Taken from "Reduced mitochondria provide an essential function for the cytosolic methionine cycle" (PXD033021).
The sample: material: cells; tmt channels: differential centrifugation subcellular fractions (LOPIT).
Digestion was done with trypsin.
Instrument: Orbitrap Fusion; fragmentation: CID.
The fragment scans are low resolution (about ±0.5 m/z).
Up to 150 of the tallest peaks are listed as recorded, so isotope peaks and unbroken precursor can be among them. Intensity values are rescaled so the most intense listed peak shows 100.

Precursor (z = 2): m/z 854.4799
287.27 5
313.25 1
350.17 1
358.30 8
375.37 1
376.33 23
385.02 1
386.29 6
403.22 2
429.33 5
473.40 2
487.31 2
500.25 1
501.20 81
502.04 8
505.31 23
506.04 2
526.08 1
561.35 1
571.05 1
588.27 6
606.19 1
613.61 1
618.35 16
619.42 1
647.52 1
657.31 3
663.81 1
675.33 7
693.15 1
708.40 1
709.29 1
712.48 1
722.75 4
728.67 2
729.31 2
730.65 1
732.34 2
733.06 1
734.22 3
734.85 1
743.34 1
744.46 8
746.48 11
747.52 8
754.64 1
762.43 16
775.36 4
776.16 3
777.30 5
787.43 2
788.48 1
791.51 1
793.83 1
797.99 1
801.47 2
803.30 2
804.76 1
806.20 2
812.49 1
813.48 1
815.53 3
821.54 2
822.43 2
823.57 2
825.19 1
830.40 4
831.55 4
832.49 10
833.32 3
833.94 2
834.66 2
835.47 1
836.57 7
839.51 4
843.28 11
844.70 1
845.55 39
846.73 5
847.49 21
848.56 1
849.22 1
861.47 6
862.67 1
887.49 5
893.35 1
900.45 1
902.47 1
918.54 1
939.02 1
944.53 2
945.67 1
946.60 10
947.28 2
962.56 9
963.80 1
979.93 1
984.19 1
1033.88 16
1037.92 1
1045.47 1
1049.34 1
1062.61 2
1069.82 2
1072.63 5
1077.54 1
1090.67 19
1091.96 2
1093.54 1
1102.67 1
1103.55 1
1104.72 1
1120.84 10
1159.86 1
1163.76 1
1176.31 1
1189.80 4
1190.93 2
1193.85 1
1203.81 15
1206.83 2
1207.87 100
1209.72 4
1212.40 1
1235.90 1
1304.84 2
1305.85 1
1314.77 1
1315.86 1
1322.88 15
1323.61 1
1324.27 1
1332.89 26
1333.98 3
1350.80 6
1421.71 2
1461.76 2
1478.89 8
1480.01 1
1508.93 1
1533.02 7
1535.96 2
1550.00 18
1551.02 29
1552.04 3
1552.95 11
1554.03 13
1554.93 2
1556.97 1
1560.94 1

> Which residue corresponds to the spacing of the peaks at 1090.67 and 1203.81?
The separation is 113.14, consistent with leucine or isoleucine (L/I) at residue mass 113.08.

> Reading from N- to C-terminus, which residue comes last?
K, lysine.

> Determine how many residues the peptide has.
Residue count: 12.

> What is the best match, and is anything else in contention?
[TMT6plex]-GVDSSSVTQIEK[TMT6plex] 0.99

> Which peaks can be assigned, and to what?
ion	m/z
b1	287.27
y1	376.33
b2	386.29
b3	501.20
b3 isotope	502.04
y2	505.31
b4	588.27
y3	618.35
y3 isotope	619.42
b5-H2O	657.31
b5	675.33
b6-H2O	744.46
y4	746.48
b6	762.43
y5-NH3	830.40
parent-H2O 2+	845.55
y5	847.49
y5 isotope	848.56
b7	861.47
b8-H2O	944.53
b8-H2O isotope	945.67
y6	946.60
b8	962.56
y7	1033.88
b9-H2O	1072.63
b9	1090.67
y8	1120.84
y9-H2O	1189.80
y9-H2O isotope	1190.93
b10	1203.81
y9	1207.87
y10	1322.88
b11	1332.89
b11 isotope	1333.98